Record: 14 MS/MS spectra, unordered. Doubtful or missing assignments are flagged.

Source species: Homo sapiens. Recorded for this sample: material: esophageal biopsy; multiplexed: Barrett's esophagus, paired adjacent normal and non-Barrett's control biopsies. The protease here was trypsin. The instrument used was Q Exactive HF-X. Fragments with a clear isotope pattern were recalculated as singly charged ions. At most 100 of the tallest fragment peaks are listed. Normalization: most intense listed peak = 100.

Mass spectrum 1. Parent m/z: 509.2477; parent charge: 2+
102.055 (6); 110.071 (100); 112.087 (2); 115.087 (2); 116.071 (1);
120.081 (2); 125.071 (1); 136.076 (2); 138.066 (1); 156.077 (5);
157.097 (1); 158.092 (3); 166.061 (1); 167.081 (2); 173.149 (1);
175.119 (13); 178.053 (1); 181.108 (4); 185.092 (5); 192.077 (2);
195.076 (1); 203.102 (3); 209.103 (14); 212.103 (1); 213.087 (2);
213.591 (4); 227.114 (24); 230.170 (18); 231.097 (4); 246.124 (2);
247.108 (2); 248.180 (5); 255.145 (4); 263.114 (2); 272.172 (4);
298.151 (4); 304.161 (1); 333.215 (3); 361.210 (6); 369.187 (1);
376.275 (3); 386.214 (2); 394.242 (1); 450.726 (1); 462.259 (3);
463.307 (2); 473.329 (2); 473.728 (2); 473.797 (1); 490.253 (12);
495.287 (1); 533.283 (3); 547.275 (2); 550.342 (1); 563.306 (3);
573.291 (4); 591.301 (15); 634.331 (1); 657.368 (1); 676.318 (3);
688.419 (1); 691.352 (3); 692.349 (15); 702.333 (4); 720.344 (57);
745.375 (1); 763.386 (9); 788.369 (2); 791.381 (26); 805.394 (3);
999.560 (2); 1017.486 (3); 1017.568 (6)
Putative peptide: unassigned

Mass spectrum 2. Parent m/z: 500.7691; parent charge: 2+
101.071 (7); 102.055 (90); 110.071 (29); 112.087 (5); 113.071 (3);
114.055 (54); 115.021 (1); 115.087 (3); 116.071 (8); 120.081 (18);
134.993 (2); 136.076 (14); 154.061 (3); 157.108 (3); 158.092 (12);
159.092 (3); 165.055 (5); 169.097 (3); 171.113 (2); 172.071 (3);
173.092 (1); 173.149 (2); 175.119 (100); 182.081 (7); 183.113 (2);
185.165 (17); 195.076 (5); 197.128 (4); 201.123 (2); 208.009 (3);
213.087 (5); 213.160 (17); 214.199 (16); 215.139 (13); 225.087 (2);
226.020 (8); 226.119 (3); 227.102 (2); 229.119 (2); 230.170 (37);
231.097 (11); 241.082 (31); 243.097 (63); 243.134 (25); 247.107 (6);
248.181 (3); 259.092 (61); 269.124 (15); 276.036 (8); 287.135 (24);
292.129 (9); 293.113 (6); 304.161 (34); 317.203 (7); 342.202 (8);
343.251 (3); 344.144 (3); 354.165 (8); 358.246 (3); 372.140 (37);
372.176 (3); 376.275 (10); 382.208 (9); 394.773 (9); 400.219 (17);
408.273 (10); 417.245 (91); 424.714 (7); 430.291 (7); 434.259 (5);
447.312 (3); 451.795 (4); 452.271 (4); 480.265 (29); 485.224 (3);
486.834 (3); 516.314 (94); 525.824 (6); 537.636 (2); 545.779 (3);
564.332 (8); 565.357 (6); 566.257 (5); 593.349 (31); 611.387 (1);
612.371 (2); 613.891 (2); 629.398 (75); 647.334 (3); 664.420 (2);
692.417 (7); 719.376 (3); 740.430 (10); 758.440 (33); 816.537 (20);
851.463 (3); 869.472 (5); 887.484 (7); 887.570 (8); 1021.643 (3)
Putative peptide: [Acetyl]-AEELVLER (prob. 98%)
Matched intensity: 67% | Bonds covered: 7 of 7 | Source protein: Protein-glutamine gamma-glutamyltransferase 2 (TGM2, P21980)
Peak annotations: immonium E at 102.055; immonium R-NH3 at 112.087; b1 at 114.055; y1-H2O at 157.108; y1-NH3 at 158.092; y1 at 175.119; internal LV-CO at 185.165; internal LV at 213.160; internal EL-CO at 215.139; b2-H2O at 225.087; internal EE-CO at 231.097; internal EE-H2O at 241.082; b2 at 243.097; internal EL at 243.134; internal EE at 259.092; y2-NH3 at 287.135; y2 at 304.161; internal ELV at 342.202; a3 at 344.144; internal EEL-H2O at 354.165; b3 at 372.140; internal EEL at 372.176; y3-NH3 at 400.219; y3 at 417.245; b4 at 485.224; y4 at 516.314; y5-H2O at 611.387; y5-NH3 at 612.371; y5 at 629.398; y6-H2O at 740.430; y6 at 758.440; y7-H2O at 869.472; y7 at 887.484

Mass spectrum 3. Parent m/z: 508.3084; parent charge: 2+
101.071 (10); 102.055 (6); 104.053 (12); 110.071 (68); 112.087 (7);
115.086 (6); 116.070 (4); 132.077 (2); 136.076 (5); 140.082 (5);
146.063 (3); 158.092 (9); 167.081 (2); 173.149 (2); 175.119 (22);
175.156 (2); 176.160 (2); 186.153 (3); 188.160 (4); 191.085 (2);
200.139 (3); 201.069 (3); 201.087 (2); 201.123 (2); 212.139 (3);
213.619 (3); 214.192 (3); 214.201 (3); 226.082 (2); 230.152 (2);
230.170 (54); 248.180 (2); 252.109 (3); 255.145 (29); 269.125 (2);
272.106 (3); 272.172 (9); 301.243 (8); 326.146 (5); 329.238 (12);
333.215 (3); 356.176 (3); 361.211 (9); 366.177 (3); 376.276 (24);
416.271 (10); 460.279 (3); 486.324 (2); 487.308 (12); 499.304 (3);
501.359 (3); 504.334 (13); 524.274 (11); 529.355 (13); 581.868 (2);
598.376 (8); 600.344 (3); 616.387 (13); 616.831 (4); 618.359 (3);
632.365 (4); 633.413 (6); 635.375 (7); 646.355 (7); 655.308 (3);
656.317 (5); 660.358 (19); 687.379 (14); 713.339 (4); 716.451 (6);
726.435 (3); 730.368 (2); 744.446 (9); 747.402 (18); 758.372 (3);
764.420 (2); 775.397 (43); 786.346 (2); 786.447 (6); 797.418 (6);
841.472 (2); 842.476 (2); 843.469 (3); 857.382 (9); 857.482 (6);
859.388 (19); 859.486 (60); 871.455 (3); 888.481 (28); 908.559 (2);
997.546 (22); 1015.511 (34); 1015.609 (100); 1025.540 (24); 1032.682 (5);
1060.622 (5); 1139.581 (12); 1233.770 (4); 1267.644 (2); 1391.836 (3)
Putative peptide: [TMT6plex]-VSLSQPR (prob. 70%)
Peak annotations: immonium Q at 101.071; immonium R-NH3 at 112.087; y1-NH3 at 158.092; y1 at 175.119; cleaved tag at 230.170; y2-NH3 at 255.145; y2 at 272.172; a1 at 301.243; b1 at 329.238; b2 at 416.271; parent-H2O^2 at 499.304; a3 at 501.359; b3 at 529.355; b4-H2O at 598.376; y5 at 600.344; b4 at 616.387; y6 at 687.379; a5 at 716.451; b5-H2O at 726.435; b5 at 744.446; parent at 1015.609

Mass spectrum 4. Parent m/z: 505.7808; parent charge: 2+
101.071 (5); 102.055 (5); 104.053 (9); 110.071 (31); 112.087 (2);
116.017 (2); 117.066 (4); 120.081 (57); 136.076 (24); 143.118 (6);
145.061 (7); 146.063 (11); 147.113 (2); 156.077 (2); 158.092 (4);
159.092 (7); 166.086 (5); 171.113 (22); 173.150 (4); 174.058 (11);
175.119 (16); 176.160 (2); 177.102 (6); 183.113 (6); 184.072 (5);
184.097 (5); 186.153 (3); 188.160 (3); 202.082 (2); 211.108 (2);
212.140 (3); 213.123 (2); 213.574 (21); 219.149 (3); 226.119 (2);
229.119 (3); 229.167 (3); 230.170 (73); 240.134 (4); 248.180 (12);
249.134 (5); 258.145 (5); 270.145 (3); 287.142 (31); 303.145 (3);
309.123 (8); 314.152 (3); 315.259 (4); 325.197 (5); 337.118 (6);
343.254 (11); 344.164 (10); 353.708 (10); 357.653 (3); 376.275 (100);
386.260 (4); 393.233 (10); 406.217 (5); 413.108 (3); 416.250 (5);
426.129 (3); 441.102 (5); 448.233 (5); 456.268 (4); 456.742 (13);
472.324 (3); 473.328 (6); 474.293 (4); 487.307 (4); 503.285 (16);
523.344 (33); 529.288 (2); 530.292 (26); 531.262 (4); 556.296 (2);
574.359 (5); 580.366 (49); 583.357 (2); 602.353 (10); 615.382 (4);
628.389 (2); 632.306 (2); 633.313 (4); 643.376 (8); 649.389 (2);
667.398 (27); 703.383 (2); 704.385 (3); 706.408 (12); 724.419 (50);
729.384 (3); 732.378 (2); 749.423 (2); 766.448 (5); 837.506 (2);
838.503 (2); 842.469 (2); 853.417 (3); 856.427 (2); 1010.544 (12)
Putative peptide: [Acetyl]-MLGSGFK[TMT6plex] (prob. 85%)
Matched intensity: 57% | Bonds covered: 6 of 6 | Source protein: IST1 homolog (IST1, P53990)
Peak annotations: immonium M at 104.053; internal GS-CO at 117.066; immonium F at 120.081; internal LG-CO at 143.118; internal GS at 145.061; a1 at 146.063; internal LG at 171.113; b1 at 174.058; internal GSG-H2O at 184.072; internal GSG at 202.082; cleaved tag at 230.170; internal LGS-H2O at 240.134; internal LGS at 258.145; b2 at 287.142; y4-H2O^2 at 325.197; b3 at 344.164; y5-H2O^2 at 353.708; y1 at 376.275; y2 at 523.344; y3 at 580.366; y4-H2O at 649.389; y4 at 667.398; y5-H2O at 706.408; y5 at 724.419; y6 at 837.506; y6 iso1 at 838.503

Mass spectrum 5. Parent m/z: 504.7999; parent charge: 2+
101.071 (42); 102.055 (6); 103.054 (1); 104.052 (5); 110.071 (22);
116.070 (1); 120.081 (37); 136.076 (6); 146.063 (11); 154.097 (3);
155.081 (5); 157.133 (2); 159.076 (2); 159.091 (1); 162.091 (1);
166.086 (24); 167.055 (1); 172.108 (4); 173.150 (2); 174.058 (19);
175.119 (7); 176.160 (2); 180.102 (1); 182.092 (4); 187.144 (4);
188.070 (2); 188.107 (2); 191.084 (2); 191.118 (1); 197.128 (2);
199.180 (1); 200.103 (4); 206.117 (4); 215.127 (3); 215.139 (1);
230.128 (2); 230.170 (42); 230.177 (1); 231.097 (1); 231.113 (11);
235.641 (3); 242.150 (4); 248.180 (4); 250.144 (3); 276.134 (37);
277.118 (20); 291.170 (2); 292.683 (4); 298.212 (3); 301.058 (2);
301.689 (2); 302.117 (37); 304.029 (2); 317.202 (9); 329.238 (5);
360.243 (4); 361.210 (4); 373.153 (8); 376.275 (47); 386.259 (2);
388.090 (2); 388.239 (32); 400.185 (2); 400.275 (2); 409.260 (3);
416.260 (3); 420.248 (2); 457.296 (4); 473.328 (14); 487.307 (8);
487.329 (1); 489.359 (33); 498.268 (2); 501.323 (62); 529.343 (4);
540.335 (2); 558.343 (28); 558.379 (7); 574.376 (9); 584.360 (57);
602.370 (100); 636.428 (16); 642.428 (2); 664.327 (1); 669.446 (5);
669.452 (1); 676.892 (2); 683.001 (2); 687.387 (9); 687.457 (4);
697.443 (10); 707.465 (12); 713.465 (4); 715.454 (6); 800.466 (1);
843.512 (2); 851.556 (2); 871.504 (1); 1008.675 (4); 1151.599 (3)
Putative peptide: no reliable match

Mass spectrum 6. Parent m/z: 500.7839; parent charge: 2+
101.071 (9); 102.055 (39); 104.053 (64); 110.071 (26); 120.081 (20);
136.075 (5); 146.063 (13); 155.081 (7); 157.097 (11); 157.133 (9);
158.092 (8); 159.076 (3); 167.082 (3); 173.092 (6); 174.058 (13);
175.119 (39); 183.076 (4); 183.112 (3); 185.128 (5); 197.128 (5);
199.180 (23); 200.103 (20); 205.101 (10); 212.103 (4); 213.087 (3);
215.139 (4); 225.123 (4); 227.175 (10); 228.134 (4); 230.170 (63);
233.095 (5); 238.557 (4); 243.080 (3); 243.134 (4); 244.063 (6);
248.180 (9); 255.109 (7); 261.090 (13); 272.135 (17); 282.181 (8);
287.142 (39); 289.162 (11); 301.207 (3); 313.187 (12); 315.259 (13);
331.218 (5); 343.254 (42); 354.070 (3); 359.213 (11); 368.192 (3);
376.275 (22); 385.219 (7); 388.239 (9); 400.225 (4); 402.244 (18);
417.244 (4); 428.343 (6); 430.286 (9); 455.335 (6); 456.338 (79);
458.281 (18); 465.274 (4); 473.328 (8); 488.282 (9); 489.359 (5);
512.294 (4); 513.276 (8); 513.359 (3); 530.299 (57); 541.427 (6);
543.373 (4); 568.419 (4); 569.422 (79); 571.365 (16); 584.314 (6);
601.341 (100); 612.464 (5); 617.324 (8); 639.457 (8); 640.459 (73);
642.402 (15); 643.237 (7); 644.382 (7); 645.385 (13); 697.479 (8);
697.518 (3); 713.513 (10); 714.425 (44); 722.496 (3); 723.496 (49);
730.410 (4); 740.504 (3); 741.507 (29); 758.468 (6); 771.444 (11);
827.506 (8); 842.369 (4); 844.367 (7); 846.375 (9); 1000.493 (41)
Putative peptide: [Acetyl]-MLLAQINR (prob. 98%)
Matched intensity: 31% | Bonds covered: 7 of 7 | Source protein: Zinc finger protein 143 (ZNF143, P52747)
Peak annotations: immonium Q at 101.071; immonium M at 104.053; a1 at 146.063; y1-NH3 at 158.092; b1 at 174.058; y1 at 175.119; y2-NH3 at 272.135; b2 at 287.142; y2 at 289.162; internal LAQ at 313.187; y3-NH3 at 385.219; b3 at 400.225; y3 at 402.244; y4-H2O at 512.294; y4-NH3 at 513.276; y4 at 530.299; y5-NH3 at 584.314; y5 at 601.341; y6 at 714.425; y7 at 827.506

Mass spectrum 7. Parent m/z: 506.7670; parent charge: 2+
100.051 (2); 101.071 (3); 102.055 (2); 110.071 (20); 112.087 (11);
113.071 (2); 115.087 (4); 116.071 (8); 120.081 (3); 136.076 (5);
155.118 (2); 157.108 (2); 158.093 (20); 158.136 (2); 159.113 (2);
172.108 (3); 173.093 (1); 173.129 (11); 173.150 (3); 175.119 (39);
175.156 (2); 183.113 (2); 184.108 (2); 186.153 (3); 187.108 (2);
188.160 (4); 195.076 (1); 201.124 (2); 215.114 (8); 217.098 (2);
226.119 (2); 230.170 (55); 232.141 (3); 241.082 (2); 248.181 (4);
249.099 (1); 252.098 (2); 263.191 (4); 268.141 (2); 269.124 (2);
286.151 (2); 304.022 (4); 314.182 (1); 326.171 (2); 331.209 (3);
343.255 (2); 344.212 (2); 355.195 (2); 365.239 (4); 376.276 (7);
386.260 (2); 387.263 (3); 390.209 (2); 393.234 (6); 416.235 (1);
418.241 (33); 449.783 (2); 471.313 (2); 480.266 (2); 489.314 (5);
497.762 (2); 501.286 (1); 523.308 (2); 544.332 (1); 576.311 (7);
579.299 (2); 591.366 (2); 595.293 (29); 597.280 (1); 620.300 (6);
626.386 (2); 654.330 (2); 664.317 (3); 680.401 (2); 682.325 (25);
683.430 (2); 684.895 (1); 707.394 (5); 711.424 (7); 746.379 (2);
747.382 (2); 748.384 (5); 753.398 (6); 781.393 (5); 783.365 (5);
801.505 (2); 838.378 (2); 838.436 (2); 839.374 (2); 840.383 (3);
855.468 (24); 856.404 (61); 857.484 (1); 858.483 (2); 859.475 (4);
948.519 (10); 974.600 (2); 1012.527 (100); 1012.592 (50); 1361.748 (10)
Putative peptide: [TMT6plex]-YSDSVGR (prob. 80%)
Peak annotations: immonium R-NH3 at 112.087; immonium Y at 136.076; y1-H2O at 157.108; y1-NH3 at 158.093; y1 at 175.119; y2-NH3 at 215.114; cleaved tag at 230.170; y2 at 232.141; y3-NH3 at 314.182; y3 at 331.209; a1 at 365.239; b1 at 393.234; y4 at 418.241; b2 at 480.266; parent-H2O^2 at 497.762; b3 at 595.293; y6 at 620.300; a4 at 654.330; b4-H2O at 664.317; b4 at 682.325; a5 at 753.398; b5 at 781.393; parent at 1012.527

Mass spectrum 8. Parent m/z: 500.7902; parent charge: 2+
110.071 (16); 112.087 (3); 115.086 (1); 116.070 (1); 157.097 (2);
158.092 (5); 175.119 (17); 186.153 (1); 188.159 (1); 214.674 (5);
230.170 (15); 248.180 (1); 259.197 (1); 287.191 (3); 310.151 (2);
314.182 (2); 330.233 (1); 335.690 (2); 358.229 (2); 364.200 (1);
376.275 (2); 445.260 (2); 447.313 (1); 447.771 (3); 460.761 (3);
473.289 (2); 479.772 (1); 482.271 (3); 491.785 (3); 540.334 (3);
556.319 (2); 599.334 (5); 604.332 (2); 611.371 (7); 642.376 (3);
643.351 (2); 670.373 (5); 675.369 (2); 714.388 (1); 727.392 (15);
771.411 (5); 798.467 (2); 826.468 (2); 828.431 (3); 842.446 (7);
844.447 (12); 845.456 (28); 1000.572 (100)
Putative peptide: [TMT6plex]-GASGPAGVR (prob. 95%)
Matched intensity: 63% | Bonds covered: 7 of 8 | Source protein: Collagen alpha-2(I) chain (COL1A2, P08123)
Peak annotations: immonium R-NH3 at 112.087; y1-NH3 at 158.092; y1 at 175.119; cleaved tag at 230.170; a1 at 259.197; b1 at 287.191; y3-NH3 at 314.182; a2 at 330.233; b2 at 358.229; b3 at 445.260; y5-NH3 at 482.271; parent-H2O^2 at 491.785; y6 at 556.319; b5 at 599.334; a6 at 642.376; y7 at 643.351; b6 at 670.373; y8 at 714.388; b7 at 727.392; a8 at 798.467; b8 at 826.468; parent at 1000.572

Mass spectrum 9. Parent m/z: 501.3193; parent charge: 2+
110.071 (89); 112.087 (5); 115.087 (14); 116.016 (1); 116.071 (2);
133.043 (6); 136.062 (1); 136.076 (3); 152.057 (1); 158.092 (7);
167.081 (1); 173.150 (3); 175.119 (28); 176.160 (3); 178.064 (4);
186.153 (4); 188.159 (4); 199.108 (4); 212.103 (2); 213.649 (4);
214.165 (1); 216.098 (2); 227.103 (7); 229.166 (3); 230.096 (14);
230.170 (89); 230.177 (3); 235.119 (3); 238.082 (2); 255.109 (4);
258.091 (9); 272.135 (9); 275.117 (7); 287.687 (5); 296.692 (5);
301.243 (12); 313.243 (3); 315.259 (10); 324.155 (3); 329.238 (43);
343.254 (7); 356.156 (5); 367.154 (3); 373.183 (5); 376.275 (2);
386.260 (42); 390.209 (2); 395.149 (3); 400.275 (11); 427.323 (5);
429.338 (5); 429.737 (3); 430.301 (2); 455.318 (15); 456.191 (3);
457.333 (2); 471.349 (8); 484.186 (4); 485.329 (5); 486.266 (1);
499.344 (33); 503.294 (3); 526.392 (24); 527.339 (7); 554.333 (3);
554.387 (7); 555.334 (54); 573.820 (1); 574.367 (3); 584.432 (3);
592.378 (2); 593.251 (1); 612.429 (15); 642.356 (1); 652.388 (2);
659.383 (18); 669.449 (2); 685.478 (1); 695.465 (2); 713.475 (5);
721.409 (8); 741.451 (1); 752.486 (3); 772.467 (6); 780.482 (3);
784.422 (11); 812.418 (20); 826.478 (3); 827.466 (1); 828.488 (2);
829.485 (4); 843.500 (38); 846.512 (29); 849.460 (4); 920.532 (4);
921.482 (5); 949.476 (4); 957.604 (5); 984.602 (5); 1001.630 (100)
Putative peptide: [TMT6plex]-IGVITNR (prob. 80%)
Peak annotations: immonium R-NH3 at 112.087; y1-NH3 at 158.092; y1 at 175.119; cleaved tag at 230.170; y2-NH3 at 272.135; a1 at 315.259; b1 at 343.254; y3-NH3 at 373.183; y3 at 390.209; b2 at 400.275; a3 at 471.349; y4-NH3 at 486.266; b3 at 499.344; y4 at 503.294; a4 at 584.432; b4 at 612.429; y6-NH3 at 642.356; y6 at 659.383; a5 at 685.478; b5-H2O at 695.465; b5 at 713.475; parent at 1001.630

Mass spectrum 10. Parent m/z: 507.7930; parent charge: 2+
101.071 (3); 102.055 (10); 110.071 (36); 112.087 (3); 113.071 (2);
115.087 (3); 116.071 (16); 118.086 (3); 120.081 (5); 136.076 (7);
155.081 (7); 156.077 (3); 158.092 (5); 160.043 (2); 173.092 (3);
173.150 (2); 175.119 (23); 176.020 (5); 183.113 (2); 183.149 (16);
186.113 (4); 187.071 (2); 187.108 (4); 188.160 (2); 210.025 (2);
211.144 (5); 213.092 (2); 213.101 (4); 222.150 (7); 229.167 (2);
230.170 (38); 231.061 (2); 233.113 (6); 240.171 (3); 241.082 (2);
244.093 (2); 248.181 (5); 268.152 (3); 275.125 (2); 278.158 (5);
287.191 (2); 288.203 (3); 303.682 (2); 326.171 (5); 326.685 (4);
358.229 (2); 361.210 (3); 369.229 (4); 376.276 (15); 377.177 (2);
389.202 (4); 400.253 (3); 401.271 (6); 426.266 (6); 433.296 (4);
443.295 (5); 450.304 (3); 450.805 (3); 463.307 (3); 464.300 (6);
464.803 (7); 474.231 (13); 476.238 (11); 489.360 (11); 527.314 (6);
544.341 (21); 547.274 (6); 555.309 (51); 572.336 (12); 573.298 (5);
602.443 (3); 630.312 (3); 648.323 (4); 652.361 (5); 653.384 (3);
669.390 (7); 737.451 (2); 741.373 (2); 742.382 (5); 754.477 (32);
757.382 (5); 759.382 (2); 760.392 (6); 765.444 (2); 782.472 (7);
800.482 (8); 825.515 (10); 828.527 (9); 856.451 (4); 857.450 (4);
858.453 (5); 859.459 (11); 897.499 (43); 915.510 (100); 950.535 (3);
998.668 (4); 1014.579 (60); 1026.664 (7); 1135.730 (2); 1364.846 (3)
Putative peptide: [TMT6plex]-GREPIDV (prob. 60%)
Peak annotations: immonium E at 102.055; immonium R-NH3 at 112.087; y1 at 118.086; cleaved tag at 230.170; y2 at 233.113; b1 at 287.191; internal PID at 326.171; b4-NH3^2 at 326.685; b2-NH3 at 426.266; b2 at 443.295; a3 at 544.341; b3-NH3 at 555.309; b3 at 572.336; b4-NH3 at 652.361; b4 at 669.390; a5 at 754.477; b5-NH3 at 765.444; b5 at 782.472; b6 at 897.499; parent at 1014.579

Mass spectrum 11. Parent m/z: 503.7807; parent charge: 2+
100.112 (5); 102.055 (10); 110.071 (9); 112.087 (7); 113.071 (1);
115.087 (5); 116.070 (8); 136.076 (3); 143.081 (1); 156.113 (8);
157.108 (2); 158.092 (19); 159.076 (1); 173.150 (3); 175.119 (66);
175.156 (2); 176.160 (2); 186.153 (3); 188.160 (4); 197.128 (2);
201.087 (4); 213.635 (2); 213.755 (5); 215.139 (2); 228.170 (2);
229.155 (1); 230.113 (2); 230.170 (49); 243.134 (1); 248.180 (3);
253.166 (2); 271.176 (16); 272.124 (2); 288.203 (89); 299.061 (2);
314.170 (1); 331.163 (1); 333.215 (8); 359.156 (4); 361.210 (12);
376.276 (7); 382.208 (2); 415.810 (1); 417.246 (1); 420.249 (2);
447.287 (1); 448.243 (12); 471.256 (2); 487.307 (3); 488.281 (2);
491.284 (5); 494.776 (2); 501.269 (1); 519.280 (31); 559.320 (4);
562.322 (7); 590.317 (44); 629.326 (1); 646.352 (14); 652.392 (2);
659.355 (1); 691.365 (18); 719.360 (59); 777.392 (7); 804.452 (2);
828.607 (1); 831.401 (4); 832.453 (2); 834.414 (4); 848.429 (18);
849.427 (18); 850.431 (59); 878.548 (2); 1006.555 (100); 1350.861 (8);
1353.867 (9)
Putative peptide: [TMT6plex]-MSAAELR (prob. 90%)
Matched intensity: 73% | Bonds covered: 6 of 6
Peak annotations: immonium E at 102.055; immonium R-NH3 at 112.087; internal AA-CO at 115.087; internal AA at 143.081; y1-H2O at 157.108; y1-NH3 at 158.092; internal SA at 159.076; y1 at 175.119; internal AE at 201.087; internal EL-CO at 215.139; internal SAA at 230.113; cleaved tag at 230.170; internal EL at 243.134; y2-NH3 at 271.176; internal AAE at 272.124; y2 at 288.203; internal AEL at 314.170; a1 at 333.215; internal SAAE at 359.156; b1 at 361.210; y3 at 417.246; a2 at 420.249; b2 at 448.243; y4-NH3 at 471.256; y4 at 488.281; a3 at 491.284; parent-H2O^2 at 494.776; b3-H2O at 501.269; b3 at 519.280; y5 at 559.320; a4 at 562.322; b4 at 590.317; y6-NH3 at 629.326; y6 at 646.352; a5 at 691.365; b5 at 719.360; parent at 1006.555

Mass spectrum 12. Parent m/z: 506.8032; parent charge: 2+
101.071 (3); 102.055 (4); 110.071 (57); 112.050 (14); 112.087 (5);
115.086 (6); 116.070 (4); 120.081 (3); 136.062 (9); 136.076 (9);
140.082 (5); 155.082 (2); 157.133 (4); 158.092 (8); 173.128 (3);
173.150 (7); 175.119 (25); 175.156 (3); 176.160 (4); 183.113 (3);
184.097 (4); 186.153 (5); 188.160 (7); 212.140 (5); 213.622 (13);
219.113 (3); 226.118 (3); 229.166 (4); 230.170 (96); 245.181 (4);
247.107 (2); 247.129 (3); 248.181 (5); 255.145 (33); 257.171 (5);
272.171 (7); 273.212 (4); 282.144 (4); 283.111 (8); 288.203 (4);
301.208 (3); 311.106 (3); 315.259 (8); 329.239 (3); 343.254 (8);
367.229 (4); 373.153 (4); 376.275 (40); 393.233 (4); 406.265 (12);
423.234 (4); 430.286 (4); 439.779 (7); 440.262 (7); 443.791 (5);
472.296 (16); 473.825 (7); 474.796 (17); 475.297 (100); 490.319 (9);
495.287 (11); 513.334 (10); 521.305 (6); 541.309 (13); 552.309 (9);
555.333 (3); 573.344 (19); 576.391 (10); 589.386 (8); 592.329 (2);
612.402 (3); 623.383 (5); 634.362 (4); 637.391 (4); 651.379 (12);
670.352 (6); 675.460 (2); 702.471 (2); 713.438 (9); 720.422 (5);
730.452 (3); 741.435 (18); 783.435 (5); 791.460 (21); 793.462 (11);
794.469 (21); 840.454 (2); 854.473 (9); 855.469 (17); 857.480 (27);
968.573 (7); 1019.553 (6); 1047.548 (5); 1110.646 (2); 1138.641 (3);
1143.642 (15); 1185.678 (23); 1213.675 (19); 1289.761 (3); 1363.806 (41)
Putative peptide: [TMT6plex]-IETPAPR (prob. 40%); [TMT6plex]-LETPAPR (prob. 5%)
Peak annotations, assuming the first: immonium E at 102.055; immonium R-NH3 at 112.087; y1-NH3 at 158.092; y1 at 175.119; cleaved tag at 230.170; y2-NH3 at 255.145; y2 at 272.171; a1 at 315.259; b1 at 343.254; y4-NH3 at 423.234; y4 at 440.262; b2 at 472.296; y5 at 541.309; b3-H2O at 555.333; b3 at 573.344; y6 at 670.352; a5 at 713.438; b5 at 741.435

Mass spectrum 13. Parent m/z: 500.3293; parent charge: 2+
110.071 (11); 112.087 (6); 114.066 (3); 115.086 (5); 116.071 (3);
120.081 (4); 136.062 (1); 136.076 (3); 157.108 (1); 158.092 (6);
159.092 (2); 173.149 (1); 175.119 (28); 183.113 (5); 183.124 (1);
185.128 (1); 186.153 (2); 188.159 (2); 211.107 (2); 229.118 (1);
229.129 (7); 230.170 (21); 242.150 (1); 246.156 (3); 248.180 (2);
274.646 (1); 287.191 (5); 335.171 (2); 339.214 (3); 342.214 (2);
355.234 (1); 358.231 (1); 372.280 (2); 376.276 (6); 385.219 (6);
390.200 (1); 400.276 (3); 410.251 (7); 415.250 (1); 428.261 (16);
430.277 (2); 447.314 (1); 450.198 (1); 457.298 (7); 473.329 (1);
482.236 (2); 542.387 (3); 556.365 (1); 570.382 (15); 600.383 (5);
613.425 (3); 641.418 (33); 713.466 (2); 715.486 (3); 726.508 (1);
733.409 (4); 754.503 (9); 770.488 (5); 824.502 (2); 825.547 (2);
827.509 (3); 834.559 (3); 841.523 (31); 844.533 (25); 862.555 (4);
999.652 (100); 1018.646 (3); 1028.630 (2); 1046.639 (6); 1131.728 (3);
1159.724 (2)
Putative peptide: [TMT6plex]-GIGLAIAR (prob. 85%)
Matched intensity: 58% | Bonds covered: 7 of 7 | Source protein: Carbonyl reductase [NADPH] 3 (CBR3, O75828)
Peak annotations: immonium R-NH3 at 112.087; y1-H2O at 157.108; y1-NH3 at 158.092; y1 at 175.119; y2-NH3 at 229.129; cleaved tag at 230.170; internal GLA at 242.150; y2 at 246.156; b1 at 287.191; y3-NH3 at 342.214; internal IGLA at 355.234; a2 at 372.280; b2 at 400.276; y4 at 430.277; b3 at 457.298; a4 at 542.387; b4 at 570.382; y6 at 600.383; a5 at 613.425; b5 at 641.418; y7 at 713.466; a6 at 726.508; b6 at 754.503; b7 at 825.547; parent at 999.652

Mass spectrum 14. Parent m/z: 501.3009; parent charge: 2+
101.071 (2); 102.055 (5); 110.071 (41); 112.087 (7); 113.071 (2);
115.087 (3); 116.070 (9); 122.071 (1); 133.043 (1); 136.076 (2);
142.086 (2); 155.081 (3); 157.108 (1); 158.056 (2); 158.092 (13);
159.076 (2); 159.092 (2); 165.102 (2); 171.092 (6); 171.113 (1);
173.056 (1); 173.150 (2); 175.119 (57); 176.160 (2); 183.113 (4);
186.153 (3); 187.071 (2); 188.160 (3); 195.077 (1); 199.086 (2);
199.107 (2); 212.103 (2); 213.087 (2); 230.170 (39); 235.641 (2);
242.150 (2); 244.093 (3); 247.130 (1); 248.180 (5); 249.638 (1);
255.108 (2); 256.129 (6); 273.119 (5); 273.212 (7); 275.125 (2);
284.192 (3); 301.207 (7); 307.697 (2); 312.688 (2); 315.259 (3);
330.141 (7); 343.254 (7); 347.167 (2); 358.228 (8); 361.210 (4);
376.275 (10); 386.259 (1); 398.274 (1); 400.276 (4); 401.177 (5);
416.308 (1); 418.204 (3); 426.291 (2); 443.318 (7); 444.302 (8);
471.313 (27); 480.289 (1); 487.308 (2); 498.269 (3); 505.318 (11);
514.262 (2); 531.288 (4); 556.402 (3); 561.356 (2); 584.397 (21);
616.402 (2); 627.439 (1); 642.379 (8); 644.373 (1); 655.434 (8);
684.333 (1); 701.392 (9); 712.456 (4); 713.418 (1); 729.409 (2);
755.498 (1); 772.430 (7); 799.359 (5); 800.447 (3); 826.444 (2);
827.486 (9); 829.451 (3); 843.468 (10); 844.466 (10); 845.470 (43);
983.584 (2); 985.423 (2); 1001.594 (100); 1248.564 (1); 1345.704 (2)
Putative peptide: [TMT6plex]-AGLLAGDR (prob. 95%)
Matched intensity: 54% | Bonds covered: 7 of 7 | Source protein: Na(+)/H(+) exchange regulatory cofactor NHE-RF1 (NHERF1, O14745)
Peak annotations: immonium R-NH3 at 112.087; y1-H2O at 157.108; y1-NH3 at 158.092; y1 at 175.119; cleaved tag at 230.170; internal LAG at 242.150; internal AGD at 244.093; y2-NH3 at 273.119; a1 at 273.212; b1 at 301.207; y3-NH3 at 330.141; y3 at 347.167; b2 at 358.228; y4-NH3 at 401.177; y4 at 418.204; a3 at 443.318; b3 at 471.313; y5-NH3 at 514.262; y5 at 531.288; a4 at 556.402; b4 at 584.397; a5 at 627.439; y6 at 644.373; b5 at 655.434; y7 at 701.392; b6 at 712.456; b7 at 827.486; parent at 1001.594